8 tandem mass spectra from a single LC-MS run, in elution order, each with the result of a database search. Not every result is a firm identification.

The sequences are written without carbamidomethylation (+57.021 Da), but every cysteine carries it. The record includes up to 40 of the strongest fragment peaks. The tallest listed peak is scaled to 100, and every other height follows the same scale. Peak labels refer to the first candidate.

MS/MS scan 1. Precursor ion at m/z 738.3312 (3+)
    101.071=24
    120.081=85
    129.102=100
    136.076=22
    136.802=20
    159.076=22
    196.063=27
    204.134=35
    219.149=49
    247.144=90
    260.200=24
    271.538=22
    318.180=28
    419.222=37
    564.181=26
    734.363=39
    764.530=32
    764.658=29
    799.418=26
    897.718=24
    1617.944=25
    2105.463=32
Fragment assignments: [(204.13, "y(2) +GK"), (419.22, "y(4) +TN"), (734.36, "y(7) +SEV"), (247.14, "b(2) +VF"), (318.18, "b(3) +A"), (129.10, "y(1)-H2O"), (219.15, "a(2)"), (159.08, "int. AS"), (101.07, "Imm-Q"), (120.08, "Imm-F")]
Best candidate: VFAEDQDVQCASQSEVTNGK as its M+1 isotope, probable
Backbone bonds with an ion: 5 of 19; Source protein: SWI/SNF-related matrix-associated actin-dependent regulator of chromatin subfamily A containing DEAD/H box 1 (Smarcad1, Q04692)

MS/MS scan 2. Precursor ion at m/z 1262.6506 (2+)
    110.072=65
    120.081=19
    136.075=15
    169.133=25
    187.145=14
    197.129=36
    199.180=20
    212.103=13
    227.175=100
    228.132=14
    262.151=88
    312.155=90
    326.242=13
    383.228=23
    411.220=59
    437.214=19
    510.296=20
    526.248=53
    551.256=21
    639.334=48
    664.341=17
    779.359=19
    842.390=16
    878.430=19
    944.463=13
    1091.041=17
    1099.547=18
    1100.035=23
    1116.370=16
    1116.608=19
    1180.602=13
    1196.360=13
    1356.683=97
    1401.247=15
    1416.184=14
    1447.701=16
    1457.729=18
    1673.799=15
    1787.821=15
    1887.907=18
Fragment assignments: [(411.22, "y(3) +TYK"), (510.30, "y(4) +V"), (639.33, "y(5) +E"), (1356.68, "y(11)"), (1457.73, "y(12) +T"), (1673.80, "y(14) +TN[Deamidated]"), (1887.91, "y(16) +VD"), (944.46, "y(16)++"), (1100.04, "y(19)++ +PVD"), (227.18, "b(2) +LL"), (326.24, "b(3) +V"), (1091.04, "y(19)-H2O++"), (199.18, "a(2)"), (169.13, "int. VP-CO"), (197.13, "int. VP"), (312.16, "int. PVD"), (526.25, "int. PVDVD"), (136.08, "Imm-Y")]
Best candidate: LLVPVDVDTN[Deamidated]TPCYALIEVTYK, likely; LLVPVDVDTNTPCYALIEVTYK as its M+1 isotope, unlikely
Either deamidation, or the instrument picked a heavier isotope.
Source protein: Anaphase-promoting complex subunit 1 (Anapc1, P53995)

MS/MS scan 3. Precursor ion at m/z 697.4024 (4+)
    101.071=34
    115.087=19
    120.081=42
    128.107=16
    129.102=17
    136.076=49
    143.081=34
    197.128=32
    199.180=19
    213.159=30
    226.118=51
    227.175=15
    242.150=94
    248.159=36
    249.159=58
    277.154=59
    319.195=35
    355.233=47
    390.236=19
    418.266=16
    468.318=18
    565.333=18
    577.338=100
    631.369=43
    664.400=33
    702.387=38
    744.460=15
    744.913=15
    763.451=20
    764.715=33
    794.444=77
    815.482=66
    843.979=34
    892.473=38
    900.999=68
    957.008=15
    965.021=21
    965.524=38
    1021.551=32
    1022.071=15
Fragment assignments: [(248.16, "y(2) +TK"), (319.20, "y(3) +A"), (418.27, "y(4) +V"), (565.33, "y(5) +F"), (664.40, "y(6) +V"), (744.91, "y(13)++"), (794.44, "y(14)++ +V"), (843.98, "y(15)++ +V"), (901.00, "y(16)++ +N"), (965.02, "y(17)++ +Q"), (143.08, "b(2) +AA"), (242.15, "b(3) +V"), (355.23, "b(4) +L"), (468.32, "b(5) +L"), (631.37, "b(6) +Y"), (744.46, "b(7) +L"), (129.10, "y(1)-H2O"), (892.47, "y(16)-NH3++"), (115.09, "a(2)"), (199.18, "int. LL-CO"), (213.16, "int. VL"), (226.12, "int. PQ"), (227.18, "int. LL"), (249.16, "int. LY-CO"), (277.15, "int. LY"), (390.24, "int. LLY"), (101.07, "Imm-Q"), (120.08, "Imm-F"), (136.08, "Imm-Y"), (965.52, "y(17)++ iso1")]
Best candidate: AAVLLYLLQNVVRPQDQTVVFVATK as its M+1 isotope, likely; AAVLLYLLQ[Deamidated]NVVRPQDQTVVFVATK, unlikely
Either deamidation, or the instrument picked a heavier isotope.
Source protein: ATP-dependent RNA helicase DDX54 (Ddx54, Q8K4L0)

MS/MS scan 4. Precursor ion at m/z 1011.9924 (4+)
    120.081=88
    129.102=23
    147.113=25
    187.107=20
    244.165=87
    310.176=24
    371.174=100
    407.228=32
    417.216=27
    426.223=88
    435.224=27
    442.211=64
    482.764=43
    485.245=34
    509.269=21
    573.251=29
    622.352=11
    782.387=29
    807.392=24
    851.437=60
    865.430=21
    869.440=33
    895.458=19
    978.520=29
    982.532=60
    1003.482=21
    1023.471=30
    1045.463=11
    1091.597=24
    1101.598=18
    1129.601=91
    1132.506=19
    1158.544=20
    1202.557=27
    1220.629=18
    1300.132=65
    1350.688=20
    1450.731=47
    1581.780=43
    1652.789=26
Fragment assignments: [(147.11, "y(1) +K"), (807.39, "y(8)"), (1023.47, "y(10) +TD"), (1132.51, "b(10)"), (129.10, "y(1)-H2O")]
Best candidate: WASQCLATDVPVDTLESN[Deamidated]LQHLSVLELTDSGALM[Oxidation]ANK as its M+1 isotope, possible; WASQCLATDVPVDTLESNLQ[Deamidated]HLSVLELTDSGALM[Oxidation]ANK as its M+1 isotope, unlikely; WASQCLATDVPVDTLESNLQHLSVLELTDSGALM[Oxidation]ANK as its M+2 isotope, unlikely
Either deamidation, or the instrument picked a heavier isotope.

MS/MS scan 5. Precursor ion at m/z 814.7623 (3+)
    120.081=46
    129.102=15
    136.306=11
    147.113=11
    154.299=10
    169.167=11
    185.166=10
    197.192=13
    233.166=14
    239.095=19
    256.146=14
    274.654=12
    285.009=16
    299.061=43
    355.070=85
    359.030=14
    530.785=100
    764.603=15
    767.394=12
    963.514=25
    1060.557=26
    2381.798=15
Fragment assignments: [(147.11, "y(1) +K"), (767.39, "y(7)"), (963.51, "y(9) +PV"), (1060.56, "y(10) +P"), (530.79, "y(10)++"), (129.10, "y(1)-H2O"), (233.17, "a(2)"), (120.08, "Imm-F")]
Best candidate: LFTVTTSFLSPWPPVVTDASFK as its M+2 isotope, possible

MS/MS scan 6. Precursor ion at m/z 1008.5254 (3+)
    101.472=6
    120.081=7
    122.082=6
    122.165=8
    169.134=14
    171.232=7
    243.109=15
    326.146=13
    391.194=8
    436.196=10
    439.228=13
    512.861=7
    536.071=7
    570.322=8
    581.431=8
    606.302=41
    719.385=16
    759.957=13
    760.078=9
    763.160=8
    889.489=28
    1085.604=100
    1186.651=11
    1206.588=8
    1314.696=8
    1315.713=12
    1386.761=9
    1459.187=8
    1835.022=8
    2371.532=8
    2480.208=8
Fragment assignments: [(436.20, "y(3) +TCR"), (606.30, "y(5) +GL"), (719.39, "y(6) +I"), (889.49, "y(8) +AV"), (1085.60, "y(10) +PV"), (1186.65, "y(11) +T"), (1314.70, "y(12) +Q"), (243.11, "b(2) +NQ"), (570.32, "b(5) +TLL"), (326.15, "b(3)-H2O"), (439.23, "b(4)-H2O"), (391.19, "int. LYN"), (120.08, "Imm-F")]
Best candidate: NQTLLYNLFDISQSAQTPVAVIGLTCR as its M+1 isotope, probable
Backbone bonds with an ion: 9 of 26

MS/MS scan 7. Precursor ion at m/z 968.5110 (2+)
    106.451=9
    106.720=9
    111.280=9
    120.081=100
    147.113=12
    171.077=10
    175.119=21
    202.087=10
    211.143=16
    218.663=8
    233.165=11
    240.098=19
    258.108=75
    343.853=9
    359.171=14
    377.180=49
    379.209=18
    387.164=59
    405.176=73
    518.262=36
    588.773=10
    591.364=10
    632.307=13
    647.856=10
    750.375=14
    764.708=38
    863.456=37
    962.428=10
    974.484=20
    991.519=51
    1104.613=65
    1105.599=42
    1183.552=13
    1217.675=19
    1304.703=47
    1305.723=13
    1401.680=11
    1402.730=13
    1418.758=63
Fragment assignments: [(175.12, "y(1) +R"), (379.21, "y(3) +GF"), (750.38, "y(6) +EEL"), (863.46, "y(7) +L"), (991.52, "y(8) +Q"), (1104.61, "y(9) +L"), (1217.68, "y(10) +L"), (1304.70, "y(11) +S"), (1418.76, "y(12) +N"), (171.08, "b(2) +[Delta:H(2)C(2)]-SG"), (258.11, "b(3) +S"), (405.18, "b(4) +F"), (518.26, "b(5) +I"), (632.31, "b(6) +N"), (974.48, "y(8)-NH3"), (240.10, "b(3)-H2O"), (387.16, "b(4)-H2O"), (377.18, "a(4)"), (120.08, "Imm-F")]
Best candidate: [Delta:H(2)C(2)]-SGSFINSLLQLEELGFR, probable
Backbone bonds with an ion: 12 of 16; Source protein: Telomere-associated protein RIF1 (Rif1, Q6PR54)

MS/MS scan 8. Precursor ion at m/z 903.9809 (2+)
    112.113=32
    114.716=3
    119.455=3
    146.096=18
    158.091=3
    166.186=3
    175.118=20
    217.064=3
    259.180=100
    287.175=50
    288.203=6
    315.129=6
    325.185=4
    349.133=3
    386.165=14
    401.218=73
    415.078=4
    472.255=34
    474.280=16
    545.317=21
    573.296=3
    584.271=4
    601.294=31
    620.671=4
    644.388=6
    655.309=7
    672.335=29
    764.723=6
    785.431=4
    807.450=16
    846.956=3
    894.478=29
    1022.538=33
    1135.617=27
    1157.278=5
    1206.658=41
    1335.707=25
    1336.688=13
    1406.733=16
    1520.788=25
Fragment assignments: [(175.12, "y(1) +R"), (288.20, "y(2) +L"), (474.28, "y(3) +W"), (545.32, "y(4) +A"), (644.39, "y(5) +V"), (807.45, "y(6) +Y"), (894.48, "y(7) +S"), (1022.54, "y(8) +Q"), (1135.62, "y(9) +L"), (1206.66, "y(10) +A"), (1335.71, "y(11) +E"), (1406.73, "y(12) +A"), (1520.79, "y(13) +N"), (287.18, "b(2) +[Delta:H(2)C(2)]-FL"), (401.22, "b(3) +N"), (472.26, "b(4) +A"), (601.29, "b(5) +E"), (672.34, "b(6) +A"), (785.43, "b(7) +L"), (158.09, "y(1)-NH3"), (584.27, "b(5)-NH3"), (655.31, "b(6)-NH3"), (146.10, "a(1)"), (259.18, "a(2)"), (315.13, "int. NAE"), (386.17, "int. NAEA")]
Best candidate: [Delta:H(2)C(2)]-FLNAEALQSYVAWLR, likely

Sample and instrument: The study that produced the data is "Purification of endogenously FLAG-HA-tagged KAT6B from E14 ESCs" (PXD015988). The sample comes from Mus musculus. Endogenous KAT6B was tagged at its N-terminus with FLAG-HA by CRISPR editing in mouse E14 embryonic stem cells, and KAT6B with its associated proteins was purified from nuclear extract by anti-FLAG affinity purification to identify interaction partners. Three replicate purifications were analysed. Sample conditions: strain: E14 embryonic stem cells; material: nuclear extract; genotype: endogenous N-terminal FLAG-HA-tagged Kat6b; treatment: FLAG affinity purification, bait KAT6B; extract: anti-FLAG pull-down eluate, in-gel trypsin digest. The digesting enzyme was trypsin. Instrument: Orbitrap Fusion Lumos (fragmentation by HCD).